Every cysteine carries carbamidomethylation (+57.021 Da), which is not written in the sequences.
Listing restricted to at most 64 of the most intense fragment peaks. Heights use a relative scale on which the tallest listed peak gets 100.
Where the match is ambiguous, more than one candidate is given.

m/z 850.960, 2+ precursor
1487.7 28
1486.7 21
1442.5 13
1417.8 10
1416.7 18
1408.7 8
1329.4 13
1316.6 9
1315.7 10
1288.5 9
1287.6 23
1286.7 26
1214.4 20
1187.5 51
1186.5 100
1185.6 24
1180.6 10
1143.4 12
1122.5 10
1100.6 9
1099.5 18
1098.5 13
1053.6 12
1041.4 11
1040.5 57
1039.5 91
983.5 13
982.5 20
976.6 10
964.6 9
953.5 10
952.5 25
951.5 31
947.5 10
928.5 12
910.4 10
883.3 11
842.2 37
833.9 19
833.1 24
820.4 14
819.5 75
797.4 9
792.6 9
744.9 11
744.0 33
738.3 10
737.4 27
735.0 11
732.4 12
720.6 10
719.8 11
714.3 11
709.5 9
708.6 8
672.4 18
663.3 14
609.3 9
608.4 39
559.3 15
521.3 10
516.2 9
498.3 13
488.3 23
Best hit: TISLTSFTLESGGIFK
Estimated confidence: confident, 99%
Modified residues: none; Molecular formula: C78H125N17O25; Intensity explained: 30%; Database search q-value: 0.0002; Organism: Ceratopteris richardii; Measured neutral mass: 1699.905 Da
Fragment ions: 488.3 = a5 | 498.3 = b5-H2O | 516.2 = b5 | 521.3 = y5 | 608.4 = y6 | 609.3 = y6 M+1 | 732.4 = b7-H2O | 737.4 = y7 | 738.3 = y7 M+1 | 744.0 = y14^2 | 842.2 = precursor-H2O^2 | 951.5 = y9 | 964.6 = b9 | 1098.5 = y10 | 1180.6 = b11 | 1185.6 = y11 | 1286.7 = y12 | 1287.6 = y12 M+1 | 1486.7 = y14

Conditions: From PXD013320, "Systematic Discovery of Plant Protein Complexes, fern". The origin of the sample is Ceratopteris richardii. Conditions of this sample: run type: fraction series; material: frond extract; extract: native extract, size exclusion chromatography. The digestion used trypsin. Analysis was carried out on Orbitrap Fusion. Fragment m/z values are accurate only to about 0.5.